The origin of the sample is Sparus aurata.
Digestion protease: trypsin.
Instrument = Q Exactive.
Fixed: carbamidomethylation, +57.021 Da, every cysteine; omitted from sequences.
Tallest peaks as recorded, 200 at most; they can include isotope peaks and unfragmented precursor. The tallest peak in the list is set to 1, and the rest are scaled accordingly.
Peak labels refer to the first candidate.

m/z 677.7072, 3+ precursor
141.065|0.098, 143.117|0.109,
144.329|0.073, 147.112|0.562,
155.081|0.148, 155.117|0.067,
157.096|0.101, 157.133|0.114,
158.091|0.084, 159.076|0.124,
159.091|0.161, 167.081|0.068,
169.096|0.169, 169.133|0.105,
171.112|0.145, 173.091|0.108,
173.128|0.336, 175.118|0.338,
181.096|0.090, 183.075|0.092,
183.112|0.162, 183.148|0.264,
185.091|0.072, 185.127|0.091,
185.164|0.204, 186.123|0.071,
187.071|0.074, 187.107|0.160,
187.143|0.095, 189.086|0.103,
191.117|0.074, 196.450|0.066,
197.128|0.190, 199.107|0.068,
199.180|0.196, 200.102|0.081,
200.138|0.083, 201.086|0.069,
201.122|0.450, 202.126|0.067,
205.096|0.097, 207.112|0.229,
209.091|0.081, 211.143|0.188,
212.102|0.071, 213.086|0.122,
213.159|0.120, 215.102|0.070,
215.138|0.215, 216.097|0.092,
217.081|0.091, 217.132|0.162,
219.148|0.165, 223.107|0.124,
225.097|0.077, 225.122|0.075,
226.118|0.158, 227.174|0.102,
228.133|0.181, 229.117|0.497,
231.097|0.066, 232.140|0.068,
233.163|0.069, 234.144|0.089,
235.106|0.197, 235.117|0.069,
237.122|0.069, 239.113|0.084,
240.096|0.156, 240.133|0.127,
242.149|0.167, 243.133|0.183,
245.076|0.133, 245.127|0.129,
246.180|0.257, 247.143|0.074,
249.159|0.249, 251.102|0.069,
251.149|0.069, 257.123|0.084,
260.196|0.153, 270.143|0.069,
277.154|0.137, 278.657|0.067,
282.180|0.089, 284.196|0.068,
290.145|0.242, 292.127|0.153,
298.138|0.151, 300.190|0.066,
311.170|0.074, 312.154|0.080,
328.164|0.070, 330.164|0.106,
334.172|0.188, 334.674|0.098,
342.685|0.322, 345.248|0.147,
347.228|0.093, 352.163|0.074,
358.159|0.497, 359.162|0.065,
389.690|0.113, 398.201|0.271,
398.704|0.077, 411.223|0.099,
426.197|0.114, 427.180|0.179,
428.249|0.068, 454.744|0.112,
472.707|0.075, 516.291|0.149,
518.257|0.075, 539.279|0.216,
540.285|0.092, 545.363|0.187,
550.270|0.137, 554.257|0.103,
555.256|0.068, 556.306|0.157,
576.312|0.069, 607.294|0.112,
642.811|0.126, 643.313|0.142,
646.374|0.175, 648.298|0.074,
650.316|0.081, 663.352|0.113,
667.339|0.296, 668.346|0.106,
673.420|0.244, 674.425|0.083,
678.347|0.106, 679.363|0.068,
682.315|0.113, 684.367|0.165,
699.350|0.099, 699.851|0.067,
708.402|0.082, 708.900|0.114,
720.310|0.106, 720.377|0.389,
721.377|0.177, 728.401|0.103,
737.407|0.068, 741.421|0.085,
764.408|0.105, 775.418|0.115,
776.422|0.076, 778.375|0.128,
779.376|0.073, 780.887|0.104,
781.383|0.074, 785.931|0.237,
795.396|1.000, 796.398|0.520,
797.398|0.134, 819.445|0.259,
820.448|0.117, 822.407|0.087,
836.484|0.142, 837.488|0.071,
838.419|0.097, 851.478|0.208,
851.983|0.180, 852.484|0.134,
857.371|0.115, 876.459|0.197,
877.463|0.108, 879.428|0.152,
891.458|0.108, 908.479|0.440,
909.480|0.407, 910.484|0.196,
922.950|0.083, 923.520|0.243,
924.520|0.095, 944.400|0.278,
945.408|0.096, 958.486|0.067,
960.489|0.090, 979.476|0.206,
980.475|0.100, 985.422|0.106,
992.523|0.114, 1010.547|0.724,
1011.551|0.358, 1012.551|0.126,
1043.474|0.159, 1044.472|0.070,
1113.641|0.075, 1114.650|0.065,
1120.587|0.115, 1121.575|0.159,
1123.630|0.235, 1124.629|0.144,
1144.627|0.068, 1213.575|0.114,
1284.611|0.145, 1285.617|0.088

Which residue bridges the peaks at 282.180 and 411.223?
Between the peaks lies a gap of 129.043, matching glutamate (E), for which the residue mass is 129.043.

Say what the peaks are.
y1 147.112
y2 246.180
y3 345.248
y3^2+ 173.128
y5 545.363
y6 673.420
y7 836.484
y8 923.520
y9 1010.547
y10 1123.630
b2 211.143
b3 282.180
b4 411.223
b5 539.279
b6 667.339
b7 795.396
b8 908.479
b6-17 650.316
b7-17 778.375
b8-17 891.458
a2 183.148
internal-PAE 298.138
internal-SLV 300.190
internal-PAEQ 426.197
internal-QSLV 428.249
internal-PAEQQ 554.257
internal-PAEQQQ 682.315
b5 iso1 540.285
internal-PAEQQ iso1 555.256
b6 iso1 668.346
y6 iso1 674.425
b7-17 iso1 779.376
b7 iso1 796.398
b7 iso2 797.398
y7 iso1 837.488
b8 iso1 909.480
b8 iso2 910.484
y8 iso1 924.520
y9 iso1 1011.551
y9 iso2 1012.551
y10 iso1 1124.629

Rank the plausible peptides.
IPAEQQQLLSSYQSLVVK
Estimated probability: 99%

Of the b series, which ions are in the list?
b2, b3, b4, b5, b6, b7 and b8.

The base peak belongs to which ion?
The peak at m/z 795.396 is assigned to b7, which represents the first 7 residues (IPAEQQQ), charge 1+.

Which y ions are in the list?
y1, y2, y3, y5, y6, y7, y8, y9 and y10.